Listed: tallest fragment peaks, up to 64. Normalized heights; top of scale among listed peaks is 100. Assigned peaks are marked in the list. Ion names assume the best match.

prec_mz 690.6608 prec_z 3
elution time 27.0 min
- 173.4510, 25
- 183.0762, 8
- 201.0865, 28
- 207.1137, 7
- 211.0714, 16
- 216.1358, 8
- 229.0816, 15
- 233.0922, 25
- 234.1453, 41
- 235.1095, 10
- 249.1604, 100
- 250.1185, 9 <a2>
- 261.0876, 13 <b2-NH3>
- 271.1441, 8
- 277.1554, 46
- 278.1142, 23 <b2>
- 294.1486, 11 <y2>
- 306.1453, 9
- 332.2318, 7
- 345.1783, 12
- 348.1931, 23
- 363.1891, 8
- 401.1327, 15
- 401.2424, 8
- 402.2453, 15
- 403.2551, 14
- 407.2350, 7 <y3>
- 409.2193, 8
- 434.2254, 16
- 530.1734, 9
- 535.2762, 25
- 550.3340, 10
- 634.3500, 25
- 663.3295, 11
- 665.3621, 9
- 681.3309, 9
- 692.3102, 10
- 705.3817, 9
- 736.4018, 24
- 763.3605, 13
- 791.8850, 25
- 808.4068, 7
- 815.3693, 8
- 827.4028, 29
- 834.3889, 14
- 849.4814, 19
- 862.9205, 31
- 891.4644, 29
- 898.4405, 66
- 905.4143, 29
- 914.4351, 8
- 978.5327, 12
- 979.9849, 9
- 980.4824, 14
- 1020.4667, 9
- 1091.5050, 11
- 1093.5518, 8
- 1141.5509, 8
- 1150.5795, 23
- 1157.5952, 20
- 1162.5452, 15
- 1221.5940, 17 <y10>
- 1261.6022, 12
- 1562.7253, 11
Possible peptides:
- YNYGTIHPINETMELM[+15.9949]K, 0.90
Formula: C91H140N22O29S2
Precursor mass error: +0.4 ppm
Bond coverage: 4 of 16
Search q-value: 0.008
Precursor neutral mass: 2068.961 Da
Probably co-isolated: LYAAAGAEYRNWAVTAESK, 3+, precursor 691.01. Ions: y2 234.1453, b2 277.1554, b3 348.1931, y3 363.1891, y4 434.2254, y5 535.2762, y7 705.3817

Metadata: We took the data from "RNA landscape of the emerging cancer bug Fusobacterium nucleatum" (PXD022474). Sample organism: Fusobacterium nucleatum subsp. nucleatum ATCC 23726. Conditions of this sample: strain: ATCC 23726. Enzymatic digestion was performed using trypsin. Note that the data were acquired on Orbitrap Fusion with HCD fragmentation.